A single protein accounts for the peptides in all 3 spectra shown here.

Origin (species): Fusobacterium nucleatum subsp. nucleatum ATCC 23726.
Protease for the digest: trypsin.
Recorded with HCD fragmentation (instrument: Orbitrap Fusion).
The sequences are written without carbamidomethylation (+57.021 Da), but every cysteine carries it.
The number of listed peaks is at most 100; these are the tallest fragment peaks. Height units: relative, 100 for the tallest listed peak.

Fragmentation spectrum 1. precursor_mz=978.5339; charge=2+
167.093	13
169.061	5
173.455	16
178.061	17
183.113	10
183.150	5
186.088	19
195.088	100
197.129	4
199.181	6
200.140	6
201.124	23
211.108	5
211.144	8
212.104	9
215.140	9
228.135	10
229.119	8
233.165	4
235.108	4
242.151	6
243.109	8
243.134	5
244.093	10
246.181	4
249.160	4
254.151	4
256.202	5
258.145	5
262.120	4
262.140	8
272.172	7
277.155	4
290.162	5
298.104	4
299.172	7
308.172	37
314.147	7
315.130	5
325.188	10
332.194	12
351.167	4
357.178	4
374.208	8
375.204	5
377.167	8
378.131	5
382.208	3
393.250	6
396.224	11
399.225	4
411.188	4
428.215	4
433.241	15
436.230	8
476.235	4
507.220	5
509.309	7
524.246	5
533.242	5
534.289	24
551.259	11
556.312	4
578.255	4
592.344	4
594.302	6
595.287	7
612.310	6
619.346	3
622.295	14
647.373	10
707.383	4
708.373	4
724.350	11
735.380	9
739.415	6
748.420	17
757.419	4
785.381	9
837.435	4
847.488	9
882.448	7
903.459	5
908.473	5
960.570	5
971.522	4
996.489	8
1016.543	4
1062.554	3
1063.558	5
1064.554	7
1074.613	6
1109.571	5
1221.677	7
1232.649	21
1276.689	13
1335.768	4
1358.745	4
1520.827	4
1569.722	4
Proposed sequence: GHIQDALFNIVTITTGQK [firm, 99%]
Peak annotations: {"b2+": 195.088, "b3+": 308.172, "y5+": 534.289, "y7+": 748.420, "y4+": 433.241, "b6+": 622.295, "a2+": 167.093, "y3+": 332.194, "b5+": 551.259, "y6+": 647.373, "b7+": 735.380, "y8+": 847.488, "b4+": 436.230, "b9+": 996.489, "y11+": 1221.677, "b8+": 882.448, "y10+": 1074.613, "a6+": 594.302, "int(QDA)": 315.130, "b10+": 1109.571, "b5-H2O+": 533.242, "int(LFN)": 375.204, "y2-NH3+": 258.145, "b3-H2O+": 290.162, "y9+": 960.570, "int(IQDA)": 428.215, "int(IQD)": 357.178, "a7+": 707.383, "y14+": 1520.827}

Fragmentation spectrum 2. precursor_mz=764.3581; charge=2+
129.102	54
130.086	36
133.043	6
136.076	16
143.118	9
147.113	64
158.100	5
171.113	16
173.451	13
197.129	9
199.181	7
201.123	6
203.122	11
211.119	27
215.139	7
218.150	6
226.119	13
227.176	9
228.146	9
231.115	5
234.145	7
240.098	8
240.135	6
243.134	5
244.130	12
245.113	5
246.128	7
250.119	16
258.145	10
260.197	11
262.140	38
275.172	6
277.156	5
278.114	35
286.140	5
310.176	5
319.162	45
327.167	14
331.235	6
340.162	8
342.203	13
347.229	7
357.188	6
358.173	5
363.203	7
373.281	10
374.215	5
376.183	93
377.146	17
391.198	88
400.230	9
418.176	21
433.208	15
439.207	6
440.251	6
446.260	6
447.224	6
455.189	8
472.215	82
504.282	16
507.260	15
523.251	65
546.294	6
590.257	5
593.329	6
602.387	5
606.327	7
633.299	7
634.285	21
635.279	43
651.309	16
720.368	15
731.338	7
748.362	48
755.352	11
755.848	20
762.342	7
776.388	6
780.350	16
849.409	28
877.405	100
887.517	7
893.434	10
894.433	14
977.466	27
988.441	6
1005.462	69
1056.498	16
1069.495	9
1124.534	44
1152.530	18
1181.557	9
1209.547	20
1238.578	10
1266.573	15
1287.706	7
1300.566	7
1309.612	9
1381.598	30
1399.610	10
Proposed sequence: AREDYLEQFGGDK [firm, 99%]
Peak annotations: {"b7+": 877.405, "y4+": 376.183, "b4+": 472.215, "b8+": 1005.462, "y5+": 523.251, "y1+": 147.113, "y1-H2O+": 129.102, "b6+": 748.362, "y3+": 319.162, "a9+": 1124.534, "b5+": 635.279, "y2+": 262.140, "y1-NH3+": 130.086, "b12+": 1381.598, "a7+": 849.409, "a8+": 977.466, "b2-NH3+": 211.119, "y6-NH3+": 634.285, "prec-NH3++": 755.848, "b10+": 1209.547, "b9+": 1152.530, "int(FGGD)": 377.146, "y6+": 651.309, "y9+": 1056.498, "y7+": 780.350, "imm(Y)": 136.076, "a6+": 720.368, "b11+": 1266.573, "y2-H2O+": 244.130, "prec-H2O++": 755.352, "a11+": 1238.578, "y8+": 893.434, "b2+": 228.146, "a10+": 1181.557, "b4-NH3+": 455.189, "b3-NH3+": 340.162, "b6-NH3+": 731.338, "y11+": 1300.566, "y7-H2O+": 762.342, "y6-H2O+": 633.299, "int(LE-CO)": 215.139, "y8++": 447.224, "b3+": 357.188, "b8-NH3+": 988.441, "b7++": 439.207, "int(YL)": 277.156, "y4-H2O+": 358.173, "int(LE)": 243.134, "y2-NH3+": 245.113}

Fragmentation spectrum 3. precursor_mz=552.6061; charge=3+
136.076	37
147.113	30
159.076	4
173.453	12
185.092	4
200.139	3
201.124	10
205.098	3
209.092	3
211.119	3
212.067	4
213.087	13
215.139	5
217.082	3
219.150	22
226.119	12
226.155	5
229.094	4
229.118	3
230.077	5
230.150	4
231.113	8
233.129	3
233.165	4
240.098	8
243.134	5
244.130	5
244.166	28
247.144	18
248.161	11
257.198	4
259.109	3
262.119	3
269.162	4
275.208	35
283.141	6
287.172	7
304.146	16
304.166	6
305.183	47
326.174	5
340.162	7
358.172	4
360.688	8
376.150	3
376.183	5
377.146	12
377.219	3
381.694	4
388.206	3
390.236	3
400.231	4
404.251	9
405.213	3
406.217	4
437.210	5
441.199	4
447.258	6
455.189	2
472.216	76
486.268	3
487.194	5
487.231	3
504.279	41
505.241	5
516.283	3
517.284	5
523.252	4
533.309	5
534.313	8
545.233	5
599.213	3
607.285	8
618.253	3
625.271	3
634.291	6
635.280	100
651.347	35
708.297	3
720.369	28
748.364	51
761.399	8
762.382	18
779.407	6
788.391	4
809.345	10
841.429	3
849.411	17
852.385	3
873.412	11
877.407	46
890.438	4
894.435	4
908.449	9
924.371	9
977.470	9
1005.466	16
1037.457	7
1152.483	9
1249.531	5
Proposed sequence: AREDYLEQFGGDKK [firm, 99%]
Peak annotations: {"b5+": 635.280, "b4+": 472.216, "b6+": 748.364, "b7+": 877.407, "y5+": 504.279, "imm(Y)": 136.076, "y2+": 275.208, "y6+": 651.347, "y1+": 147.113, "a6+": 720.369, "y7-NH3+": 762.382, "a7+": 849.411, "b8+": 1005.466, "int(FGGD)": 377.146, "a8+": 977.470, "y8+": 908.449, "y7-H2O+": 761.399, "a5+": 607.285, "b3-NH3+": 340.162, "y7+": 779.407, "y4+": 447.258, "int(LE-CO)": 215.139, "int(LE)": 243.134, "y5-NH3++": 244.130, "y6++": 326.174, "int(GGD)": 230.077, "int(GGDK)": 358.172, "y7-NH3++": 381.694, "y2-H2O+": 257.198, "y8-H2O+": 890.438, "y3+": 390.236, "int(FG)": 205.098, "b2-NH3+": 211.119, "int(FGG)": 262.119, "y5-H2O+": 486.268, "b5-NH3+": 618.253, "b4-NH3+": 455.189}

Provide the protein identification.
Lysine 5,6-aminomutase alpha subunit (FN1863, Q8RHX7).

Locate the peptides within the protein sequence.
AREDYLEQFGGDK (136-148), AREDYLEQFGGDKK (136-149), GHIQDALFNIVTITTGQK (385-402).

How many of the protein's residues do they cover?
6% of the sequence (32 out of 518 residues).